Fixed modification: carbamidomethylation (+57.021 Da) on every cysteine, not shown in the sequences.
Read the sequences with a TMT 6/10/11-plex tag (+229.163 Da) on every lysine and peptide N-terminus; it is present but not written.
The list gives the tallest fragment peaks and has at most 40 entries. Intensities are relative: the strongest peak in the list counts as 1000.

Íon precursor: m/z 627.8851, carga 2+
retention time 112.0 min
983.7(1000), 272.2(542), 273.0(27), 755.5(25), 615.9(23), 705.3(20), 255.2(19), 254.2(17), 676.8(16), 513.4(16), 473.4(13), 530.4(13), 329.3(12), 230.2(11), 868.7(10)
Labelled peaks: 983.7 b7 | 272.2 y2 | 755.5 b5 | 255.2 y2-NH3 | 254.2 y2-H2O | 513.4 b3 | 329.3 b1 | 868.7 b6
Best candidate: VIAIELDPR
Posterior probability: 0.99
Molecular formula: C54[13C]4H100N13[15N]O16
Monoisotopic mass: 1253.7546 Da
Intensity explained: 93%
Bond coverage: 5 of 8
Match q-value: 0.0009
Neutral mass: 1253.756 Da

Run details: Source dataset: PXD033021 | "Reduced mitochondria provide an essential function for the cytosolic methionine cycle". Species of origin: Paratrimastix pyriformis. Experimental condition: material: cells; tmt channels: differential centrifugation subcellular fractions (LOPIT). The proteins underwent trypsin digestion. Instrument and fragmentation method: Orbitrap Fusion, CID. The fragment scans are low resolution (about ±0.5 m/z).